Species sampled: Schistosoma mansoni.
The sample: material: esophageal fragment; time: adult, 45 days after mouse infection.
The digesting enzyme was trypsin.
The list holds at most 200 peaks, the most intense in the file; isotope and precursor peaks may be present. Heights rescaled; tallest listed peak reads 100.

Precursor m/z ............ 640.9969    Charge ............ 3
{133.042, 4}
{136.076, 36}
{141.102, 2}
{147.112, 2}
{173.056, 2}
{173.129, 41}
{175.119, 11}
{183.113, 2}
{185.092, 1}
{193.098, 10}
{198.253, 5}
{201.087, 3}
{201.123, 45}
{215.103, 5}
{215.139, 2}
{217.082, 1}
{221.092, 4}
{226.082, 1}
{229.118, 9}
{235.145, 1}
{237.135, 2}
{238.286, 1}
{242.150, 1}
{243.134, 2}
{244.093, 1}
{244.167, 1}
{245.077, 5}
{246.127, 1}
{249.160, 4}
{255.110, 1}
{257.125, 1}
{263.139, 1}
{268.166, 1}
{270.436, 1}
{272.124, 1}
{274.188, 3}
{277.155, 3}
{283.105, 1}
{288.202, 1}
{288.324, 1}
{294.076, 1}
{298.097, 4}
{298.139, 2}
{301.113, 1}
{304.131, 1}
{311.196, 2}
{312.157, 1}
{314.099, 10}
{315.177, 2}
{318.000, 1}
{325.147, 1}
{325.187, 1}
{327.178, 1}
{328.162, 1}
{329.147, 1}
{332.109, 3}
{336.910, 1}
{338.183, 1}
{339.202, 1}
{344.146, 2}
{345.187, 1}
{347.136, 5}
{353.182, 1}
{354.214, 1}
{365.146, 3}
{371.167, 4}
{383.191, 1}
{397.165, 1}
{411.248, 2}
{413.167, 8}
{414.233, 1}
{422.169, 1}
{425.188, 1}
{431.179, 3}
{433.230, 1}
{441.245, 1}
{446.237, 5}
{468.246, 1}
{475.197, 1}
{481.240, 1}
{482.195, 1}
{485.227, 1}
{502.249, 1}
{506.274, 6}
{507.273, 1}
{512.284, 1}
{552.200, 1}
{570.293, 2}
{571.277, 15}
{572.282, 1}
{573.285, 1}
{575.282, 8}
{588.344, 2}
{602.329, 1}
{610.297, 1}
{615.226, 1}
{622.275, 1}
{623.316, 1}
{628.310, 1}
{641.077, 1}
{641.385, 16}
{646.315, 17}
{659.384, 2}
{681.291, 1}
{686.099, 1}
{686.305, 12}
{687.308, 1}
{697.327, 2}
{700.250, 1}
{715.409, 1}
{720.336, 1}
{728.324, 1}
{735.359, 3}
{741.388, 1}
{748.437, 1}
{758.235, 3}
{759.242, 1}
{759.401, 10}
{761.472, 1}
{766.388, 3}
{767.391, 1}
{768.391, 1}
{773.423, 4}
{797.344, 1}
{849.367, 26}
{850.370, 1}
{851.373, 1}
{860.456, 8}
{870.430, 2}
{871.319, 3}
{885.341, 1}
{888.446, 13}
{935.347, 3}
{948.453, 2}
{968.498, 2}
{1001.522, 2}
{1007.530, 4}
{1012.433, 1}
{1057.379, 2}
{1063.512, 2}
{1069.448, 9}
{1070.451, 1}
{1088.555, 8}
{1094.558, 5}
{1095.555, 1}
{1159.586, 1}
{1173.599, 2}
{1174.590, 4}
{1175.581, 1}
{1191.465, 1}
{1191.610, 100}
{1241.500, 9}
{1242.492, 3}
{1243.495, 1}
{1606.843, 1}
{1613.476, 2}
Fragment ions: 147.11 -> y1, 173.13 -> a2, 183.11 -> b2-18, 201.12 -> b2, 244.17 -> y2, 314.10 -> DES-18 internal, 327.18 -> STR-18 internal, 332.11 -> DES internal, 344.15 -> VDE internal, 345.19 -> STR internal, 431.18 -> VDES internal, 588.34 -> y5, 659.38 -> y6, 773.42 -> y7, 860.46 -> y8, 1007.53 -> y9, 1094.56 -> y10, 1095.56 -> y10 13C, 1173.60 -> y11-18, 1174.59 -> y11-17, 1191.61 -> y11
Proposed peptides:
#1 SIVDESVPSFSNASTRPK: 99%
PTMs: none; Calculated monoisotopic mass: 1919.9589 Da; Explained intensity: 37%; Protein: Pseudouridylate synthase 1 homolog (G4M149); Species: Schistosoma mansoni